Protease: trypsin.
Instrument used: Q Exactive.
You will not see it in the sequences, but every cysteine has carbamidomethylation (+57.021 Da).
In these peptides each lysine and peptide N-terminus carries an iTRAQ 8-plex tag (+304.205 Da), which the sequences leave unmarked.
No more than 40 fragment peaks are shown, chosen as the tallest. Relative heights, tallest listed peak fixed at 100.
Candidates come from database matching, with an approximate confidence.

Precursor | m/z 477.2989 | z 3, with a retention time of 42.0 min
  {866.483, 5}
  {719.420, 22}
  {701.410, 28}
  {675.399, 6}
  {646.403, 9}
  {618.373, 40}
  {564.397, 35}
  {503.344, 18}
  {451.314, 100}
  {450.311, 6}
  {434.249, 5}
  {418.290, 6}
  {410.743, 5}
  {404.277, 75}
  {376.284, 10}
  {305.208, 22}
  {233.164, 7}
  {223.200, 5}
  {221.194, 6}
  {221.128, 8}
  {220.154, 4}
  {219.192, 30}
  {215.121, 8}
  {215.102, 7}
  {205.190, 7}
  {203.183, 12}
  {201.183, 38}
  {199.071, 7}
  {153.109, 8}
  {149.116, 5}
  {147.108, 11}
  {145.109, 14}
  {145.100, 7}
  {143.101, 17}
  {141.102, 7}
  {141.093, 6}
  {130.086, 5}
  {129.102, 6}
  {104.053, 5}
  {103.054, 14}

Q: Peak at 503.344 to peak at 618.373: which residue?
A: Between the peaks lies a gap of 115.029, matching aspartate (D), for which the residue mass is 115.027.

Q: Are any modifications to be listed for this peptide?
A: None.

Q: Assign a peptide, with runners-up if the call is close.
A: VVDTFLK (99%)

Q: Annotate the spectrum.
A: 215.102 (int(VD)) | 305.208 (whole tag) | 376.284 (a1) | 404.277 (b1) | 451.314 (y1) | 503.344 (b2) | 564.397 (y2) | 618.373 (b3) | 701.410 (b4-H2O) | 719.420 (b4) | 866.483 (b5)